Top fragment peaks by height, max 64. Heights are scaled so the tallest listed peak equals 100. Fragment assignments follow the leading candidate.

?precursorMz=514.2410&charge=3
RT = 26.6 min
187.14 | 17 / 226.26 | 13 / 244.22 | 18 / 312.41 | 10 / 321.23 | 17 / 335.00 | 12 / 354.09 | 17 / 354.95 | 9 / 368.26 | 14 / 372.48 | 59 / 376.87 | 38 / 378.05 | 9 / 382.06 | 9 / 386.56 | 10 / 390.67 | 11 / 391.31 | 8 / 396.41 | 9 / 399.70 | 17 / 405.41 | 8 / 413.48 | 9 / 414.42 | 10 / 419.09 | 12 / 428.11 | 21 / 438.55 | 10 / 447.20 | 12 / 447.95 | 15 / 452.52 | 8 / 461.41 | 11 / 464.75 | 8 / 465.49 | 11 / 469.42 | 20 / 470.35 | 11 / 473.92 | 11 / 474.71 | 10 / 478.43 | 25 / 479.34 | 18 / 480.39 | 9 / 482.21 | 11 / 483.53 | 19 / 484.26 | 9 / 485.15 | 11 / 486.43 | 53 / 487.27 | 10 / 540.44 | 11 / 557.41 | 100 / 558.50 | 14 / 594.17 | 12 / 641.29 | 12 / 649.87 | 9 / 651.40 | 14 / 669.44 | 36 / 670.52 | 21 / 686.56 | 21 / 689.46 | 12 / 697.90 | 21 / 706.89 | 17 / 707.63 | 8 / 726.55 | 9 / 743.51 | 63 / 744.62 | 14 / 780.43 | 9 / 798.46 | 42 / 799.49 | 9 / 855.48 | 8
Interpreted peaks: 557.41: y5; 743.51: y7; 372.48: y3 or y7(2+); 486.43: y4; 798.46: b7; 669.44: b6; 686.56: y6; 697.90: b13(2+); 469.42: y4-NH3; 244.22: y2; 399.70: b7(2+); 651.40: b6-H2O; 558.50: y5 13C; 744.62: y7 13C; 226.26: y2-H2O; 540.44: y5-NH3; 487.27: y4 13C; 780.43: b7-H2O; 799.49: b7 13C; 855.48: b8
Peptide matches:
- GGSH[Carbamidomethyl]SWEGEANKPK (prob. 30%)
- [Carbamidomethyl]-GGSHSWEGEANKPK (prob. 25%)
- GGSHSWE[Carbamidomethyl]GEANKPK (prob. 15%)
Localization is not certain.
Observed mass: 1539.701 Da

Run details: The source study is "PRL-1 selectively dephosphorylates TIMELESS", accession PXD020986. In terms of species, the sample is from Drosophila melanogaster. tagged TIM or PER with kinases, plus PRL-1 or PRL-1 dsRNA. Recorded for this sample: strain: S2; material: cells, immunoprecipitated gel band. Proteins were cut into peptides with trypsin. The instrument was LTQ Orbitrap Elite, and the fragmentation method was CID. Expect fragment mass errors of up to 0.5 m/z.